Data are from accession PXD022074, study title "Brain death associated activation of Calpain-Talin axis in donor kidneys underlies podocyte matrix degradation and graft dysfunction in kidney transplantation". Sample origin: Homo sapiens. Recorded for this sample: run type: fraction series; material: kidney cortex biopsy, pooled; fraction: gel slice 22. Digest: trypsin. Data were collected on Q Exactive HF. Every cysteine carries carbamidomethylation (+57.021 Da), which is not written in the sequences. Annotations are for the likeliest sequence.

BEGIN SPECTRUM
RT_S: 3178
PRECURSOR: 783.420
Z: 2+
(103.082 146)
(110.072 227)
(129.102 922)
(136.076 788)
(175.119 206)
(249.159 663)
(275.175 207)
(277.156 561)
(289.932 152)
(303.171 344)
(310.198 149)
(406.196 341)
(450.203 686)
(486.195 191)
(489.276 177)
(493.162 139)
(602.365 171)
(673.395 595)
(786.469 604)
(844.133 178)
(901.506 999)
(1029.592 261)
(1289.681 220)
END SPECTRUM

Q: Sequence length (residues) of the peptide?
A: Number of residues: 13.

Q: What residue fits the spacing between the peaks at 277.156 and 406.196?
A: A gap of 129.040 fits glutamate (E), residue mass 129.043.

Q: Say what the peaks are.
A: 136.076 imm. Y, 175.119 y1, 249.159 a2, 277.156 b2, 406.196 b3, 489.276 y4, 602.365 y5, 673.395 y6, 786.469 y7, 901.506 y8, 1029.592 y9, 1289.681 y11

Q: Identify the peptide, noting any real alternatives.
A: YLEMKDIAINISR
Assignment confidence: 99%

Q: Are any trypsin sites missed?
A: The chain stayed uncut after K5, which makes 1.

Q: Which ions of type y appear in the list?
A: y1, y4, y5, y6, y7, y8, y9 and y11.